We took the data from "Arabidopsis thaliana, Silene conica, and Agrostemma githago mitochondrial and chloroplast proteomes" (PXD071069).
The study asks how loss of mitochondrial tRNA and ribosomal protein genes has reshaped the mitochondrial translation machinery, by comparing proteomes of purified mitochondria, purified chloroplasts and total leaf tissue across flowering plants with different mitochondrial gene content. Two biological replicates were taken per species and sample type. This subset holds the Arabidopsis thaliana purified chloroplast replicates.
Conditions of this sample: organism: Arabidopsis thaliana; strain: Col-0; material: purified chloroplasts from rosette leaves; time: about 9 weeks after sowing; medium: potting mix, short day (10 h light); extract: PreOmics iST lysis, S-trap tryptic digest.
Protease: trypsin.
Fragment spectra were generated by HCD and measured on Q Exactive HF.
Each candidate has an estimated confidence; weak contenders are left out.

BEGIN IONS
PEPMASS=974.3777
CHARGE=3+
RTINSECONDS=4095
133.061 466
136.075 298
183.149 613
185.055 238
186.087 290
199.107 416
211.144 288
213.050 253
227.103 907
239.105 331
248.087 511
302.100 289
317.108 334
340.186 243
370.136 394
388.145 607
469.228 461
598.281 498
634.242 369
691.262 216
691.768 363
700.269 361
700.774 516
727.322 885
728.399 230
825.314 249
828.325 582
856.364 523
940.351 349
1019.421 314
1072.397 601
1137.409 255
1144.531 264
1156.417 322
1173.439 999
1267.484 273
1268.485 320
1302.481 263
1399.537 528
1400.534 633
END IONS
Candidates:
1. AGGSDPLEEYC(+57.02)NDNPETDEC(+57.02)RTYDN: almost certain, 99%
Formula: C116H169N33O52S2 | Calculated mass: 2920.1036 Da | Error: +2.6 ppm | Matched intensity: 83% | Residues whose order the peaks leave open: A1-G3, S4-D5, P6-L7, C11-N14, D18-E19, C20-Y23
Fragment annotation: 1173.439 = y(9); 227.103 = int(PE); 727.322 = b(8); 1400.534 = y(11)+i; 183.149 = int(PL-CO); 388.145 = b(5); 1072.397 = y(8); 828.325 = y(6); 1399.537 = y(11); 856.364 = b(9); 700.774 = y(11)^2+i; 248.087 = y(2); 598.281 = b(7); 133.061 = y(1); 469.228 = int(PLEE); 199.107 = int(PE-CO); 370.136 = b(5)-H2O; 691.768 = y(11)-NH3^2; 700.269 = y(11)^2; 940.351 = y(7)-NH3; 317.108 = int(GGSD); 1156.417 = y(9)-NH3; 1019.421 = b(10); 136.075 = imm. Y; 186.087 = b(3); 211.144 = int(PL); 1267.484 = y(20)^2; 1302.481 = y(10); 340.186 = int(PLE); 691.262 = y(11)-H2O^2